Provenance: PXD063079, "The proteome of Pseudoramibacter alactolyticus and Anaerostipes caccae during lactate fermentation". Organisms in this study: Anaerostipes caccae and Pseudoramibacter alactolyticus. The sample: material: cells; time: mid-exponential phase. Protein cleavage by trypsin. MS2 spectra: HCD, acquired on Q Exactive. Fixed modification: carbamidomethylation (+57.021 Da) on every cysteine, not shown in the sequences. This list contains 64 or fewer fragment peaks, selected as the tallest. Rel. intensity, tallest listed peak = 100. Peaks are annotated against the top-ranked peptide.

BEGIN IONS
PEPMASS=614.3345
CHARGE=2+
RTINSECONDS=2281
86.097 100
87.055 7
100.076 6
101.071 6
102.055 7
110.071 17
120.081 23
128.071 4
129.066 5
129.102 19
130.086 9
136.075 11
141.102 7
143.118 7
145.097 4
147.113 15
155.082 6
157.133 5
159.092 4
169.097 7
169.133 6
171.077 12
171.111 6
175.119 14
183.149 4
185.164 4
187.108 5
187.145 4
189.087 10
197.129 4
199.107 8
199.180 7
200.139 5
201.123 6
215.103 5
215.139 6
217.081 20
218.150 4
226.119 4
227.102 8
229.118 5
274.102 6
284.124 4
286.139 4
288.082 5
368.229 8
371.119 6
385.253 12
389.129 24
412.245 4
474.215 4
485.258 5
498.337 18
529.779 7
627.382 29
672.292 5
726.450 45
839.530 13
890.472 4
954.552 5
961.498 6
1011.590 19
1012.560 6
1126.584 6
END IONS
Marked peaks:
175.12  y1
385.25  y3
498.34  y4
627.38  y5
726.45  y6
839.53  y7
954.55  y8
1011.59  y9
217.08  b2
274.10  b3
389.13  b4
368.23  y3-NH3
371.12  b4-H2O
189.09  a2
201.12  DI-CO internal
229.12  DI internal
286.14  GDI internal
288.08  DGD internal
86.10  Imm-L/I
102.06  Imm-E
Peptide call: TDGDIVELPIR
ID confidence: confident, 99%
Not ruled out: -
Monoisotopic mass: 1226.6507 Da
Matched intensity: 54%
Cleavages seen: 8 of 10
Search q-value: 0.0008
Precursor neutral mass: 1226.654 Da
Order taken from the database: T1-D2, P9-I10